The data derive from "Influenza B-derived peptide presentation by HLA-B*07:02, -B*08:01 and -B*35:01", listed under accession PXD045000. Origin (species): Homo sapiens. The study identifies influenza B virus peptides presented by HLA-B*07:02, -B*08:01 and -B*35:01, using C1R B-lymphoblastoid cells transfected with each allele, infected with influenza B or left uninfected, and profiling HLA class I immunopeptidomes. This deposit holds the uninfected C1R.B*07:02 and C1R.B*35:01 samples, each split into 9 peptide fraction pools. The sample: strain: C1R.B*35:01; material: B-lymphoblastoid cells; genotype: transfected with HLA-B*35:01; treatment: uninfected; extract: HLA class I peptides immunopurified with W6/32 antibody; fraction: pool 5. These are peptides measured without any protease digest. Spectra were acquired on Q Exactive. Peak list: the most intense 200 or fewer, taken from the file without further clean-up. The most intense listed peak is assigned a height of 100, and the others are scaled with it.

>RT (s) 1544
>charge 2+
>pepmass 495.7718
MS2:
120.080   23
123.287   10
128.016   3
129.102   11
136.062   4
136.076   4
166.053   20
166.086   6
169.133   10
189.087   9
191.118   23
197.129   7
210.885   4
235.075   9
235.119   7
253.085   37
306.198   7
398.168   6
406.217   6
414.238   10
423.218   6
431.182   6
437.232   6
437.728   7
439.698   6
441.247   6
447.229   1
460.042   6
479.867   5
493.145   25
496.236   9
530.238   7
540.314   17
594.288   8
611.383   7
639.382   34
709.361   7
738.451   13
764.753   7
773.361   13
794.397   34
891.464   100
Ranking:
#1 VPSKNLVSM[Oxidation]	99%
Molecular formula: C42H75N11O14S
Calculated mass: 989.5216 Da
Protein match: Zinc finger protein 410 (ZNF410, Q86VK4)
Organism: Homo sapiens
Measured neutral mass: 989.529 Da
Matched peaks:
  166.05 y1
  253.09 y2
  794.40 y7
  891.46 y8
  197.13 b2
  639.38 b6
  738.45 b7
  189.09 y2-CH4SO
  235.08 y2-H2O
  447.23 y4-H2O
  437.23 y8-H2O^2+
  169.13 a2
  611.38 a6
  414.24 internal-NLVS
  540.31 internal-PSKNL